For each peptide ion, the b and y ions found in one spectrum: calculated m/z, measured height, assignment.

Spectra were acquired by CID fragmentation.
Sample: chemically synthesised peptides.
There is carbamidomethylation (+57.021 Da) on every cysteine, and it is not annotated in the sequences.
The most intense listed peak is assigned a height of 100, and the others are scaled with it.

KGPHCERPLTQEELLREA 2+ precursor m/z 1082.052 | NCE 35
375.199 = 2 [y3+]
420.235 = 6 [b4+]
488.283 = 4 [y4+]
538.277 = 2 [b9++]
580.266 = 6 [b5+]
588.801 = 1 [b10++]
601.325 = 24 [y10++]
601.367 = 24 [y5+]
709.309 = 19 [b6+]
717.351 = 8 [b12++]
727.902 = 7 [y12++]
730.409 = 32 [y6+]
781.873 = 6 [b13++]
792.423 = 6 [y13++]
838.415 = 14 [b14++]
859.452 = 6 [y7+]
865.410 = 22 [b7+]
872.438 = 11 [y14++]
940.968 = 8 [y15++]
962.463 = 6 [b8+]
973.007 = 50 [b16++]
987.511 = 9 [y8+]
989.494 = 29 [y16++]
1018.005 = 63 [y17++]
1037.529 = 100 [b17++]
1075.547 = 4 [b9+]
1088.558 = 4 [y9+]
1176.594 = 2 [b10+]
1201.642 = 4 [y10+]
1298.695 = 48 [y11+]
1304.653 = 4 [b11+]
1433.695 = 27 [b12+]
1454.796 = 15 [y12+]
1562.738 = 18 [b13+]
1583.839 = 3 [y13+]
1675.822 = 4 [b14+]
1743.869 = 1 [y14+]
1788.906 = 5 [b15+]

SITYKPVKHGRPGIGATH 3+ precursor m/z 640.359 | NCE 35
193.095 = 1 [y4++]
201.123 = 3 [b2+]
257.124 = 5 [y2+]
297.168 = 1 [b5++]
302.171 = 6 [b3+]
326.674 = 1 [y7++]
328.162 = 2 [y3+]
385.183 = 4 [y4+]
395.229 = 1 [b7++]
433.236 = 5 [y9++]
459.276 = 2 [b8++]
465.234 = 3 [b4+]
498.267 = 3 [y5+]
501.765 = 27 [y10++]
527.806 = 7 [b9++]
555.289 = 4 [y6+]
556.317 = 2 [b10++]
565.812 = 15 [y11++]
593.329 = 4 [b5+]
615.347 = 7 [y12++]
634.367 = 22 [b11++]
652.341 = 7 [y7+]
663.873 = 100 [y13++]
690.382 = 2 [b6+]
711.404 = 1 [b13++]
727.921 = 35 [y14++]
767.946 = 4 [b14++]
789.451 = 3 [b7+]
796.457 = 4 [b15++]
808.442 = 3 [y8+]
809.452 = 35 [y15++]
831.976 = 25 [b16++]
859.976 = 92 [y16++]
865.464 = 13 [y9+]
882.499 = 78 [b17++]
916.518 = 1 [y17++]
917.545 = 12 [b8+]
1002.523 = 6 [y10+]
1054.604 = 1 [b9+]
1130.618 = 1 [y11+]
1229.686 = 1 [y12+]
1326.739 = 1 [y13+]

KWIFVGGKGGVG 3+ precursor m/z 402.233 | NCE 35
158.094 = 1 [b2++]
175.108 = 1 [y2+]
209.126 = 1 [y5++]
214.636 = 5 [b3++]
232.129 = 1 [y3+]
237.637 = 2 [y6++]
266.148 = 51 [y7++]
288.171 = 3 [b4++]
289.151 = 1 [y4+]
315.682 = 15 [y8++]
337.705 = 27 [b5++]
366.216 = 26 [b6++]
389.216 = 2 [y9++]
417.246 = 2 [y5+]
428.266 = 6 [b3+]
445.758 = 1 [y10++]
458.774 = 1 [b8++]
474.267 = 21 [y6+]
487.285 = 1 [b9++]
515.795 = 3 [b10++]
531.289 = 100 [y7+]
538.798 = 1 [y11++]
565.329 = 26 [b11++]
575.334 = 70 [b4+]
630.357 = 4 [y8+]
674.402 = 27 [b5+]
731.424 = 1 [b6+]
777.425 = 1 [y9+]
788.445 = 1 [b7+]

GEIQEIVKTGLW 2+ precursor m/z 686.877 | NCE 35
205.097 = 12 [y1+]
300.155 = 6 [b3+]
318.181 = 9 [y2+]
352.211 = 1 [y6++]
375.203 = 3 [y3+]
428.214 = 5 [b4+]
476.250 = 27 [y4+]
528.290 = 14 [b10++]
537.303 = 12 [y9++]
557.257 = 16 [b5+]
584.832 = 18 [b11++]
593.845 = 19 [y10++]
604.345 = 100 [y5+]
658.366 = 3 [y11++]
670.341 = 42 [b6+]
703.414 = 65 [y6+]
769.409 = 87 [b7+]
816.498 = 30 [y7+]
897.504 = 14 [b8+]
945.540 = 29 [y8+]
998.552 = 14 [b9+]
1055.573 = 14 [b10+]
1073.599 = 7 [y9+]
1168.657 = 70 [b11+]
1186.683 = 1 [y10+]

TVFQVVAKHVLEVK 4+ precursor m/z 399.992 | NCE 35
123.594 = 1 [y2++]
147.113 = 5 [y1+]
188.116 = 1 [y3++]
201.123 = 100 [b2+]
242.150 = 1 [y6+++]
246.181 = 35 [y2+]
294.192 = 7 [y5++]
337.531 = 4 [b9+++]
341.550 = 3 [y9+++]
348.192 = 2 [b3+]
362.721 = 10 [y6++]
375.224 = 21 [y3+]
408.248 = 1 [b11+++]
417.259 = 4 [y11+++]
426.769 = 1 [y7++]
437.263 = 1 [b8++]
451.263 = 15 [b12+++]
462.287 = 10 [y8++]
476.250 = 5 [b4+]
484.285 = 1 [b13+++]
488.308 = 6 [y4+]
505.793 = 4 [b9++]
511.821 = 26 [y9++]
555.327 = 3 [b10++]
561.356 = 62 [y10++]
575.319 = 3 [b5+]
587.376 = 3 [y5+]
611.869 = 1 [b11++]
625.385 = 12 [y11++]
674.387 = 1 [b6+]
676.390 = 1 [b12++]
724.435 = 2 [y6+]
745.424 = 1 [b7+]
873.519 = 1 [b8+]
923.567 = 1 [y8+]
1022.636 = 1 [y9+]

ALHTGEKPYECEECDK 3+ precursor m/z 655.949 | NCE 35
185.128 = 1 [b2+]
211.589 = 1 [y3++]
212.121 = 1 [b4++]
240.632 = 1 [b5++]
262.140 = 2 [y2+]
276.110 = 1 [y4++]
305.153 = 2 [b6++]
322.187 = 17 [b3+]
340.631 = 1 [y5++]
369.201 = 1 [b7++]
417.727 = 1 [b8++]
420.647 = 1 [y6++]
422.170 = 7 [y3+]
423.235 = 11 [b4+]
480.257 = 2 [b5+]
499.259 = 2 [b9++]
551.213 = 9 [y4+]
566.700 = 1 [y8++]
609.299 = 6 [b6+]
679.274 = 9 [y10++]
680.256 = 8 [y5+]
708.317 = 5 [b12++]
737.394 = 6 [b7+]
743.795 = 5 [y11++]
772.306 = 50 [y12++]
772.838 = 36 [b13++]
822.829 = 100 [y13++]
834.447 = 1 [b8+]
840.286 = 16 [y6+]
852.853 = 2 [b14++]
891.359 = 37 [y14++]
910.367 = 10 [b15++]
947.901 = 1 [y15++]
969.329 = 9 [y7+]
997.510 = 1 [b9+]
1126.553 = 1 [b10+]
1132.392 = 3 [y8+]
1229.445 = 18 [y9+]
1286.583 = 1 [b11+]
1357.540 = 1 [y10+]
1415.626 = 1 [b12+]
1486.583 = 1 [y11+]
1543.604 = 1 [y12+]
1544.669 = 1 [b13+]
1644.652 = 1 [y13+]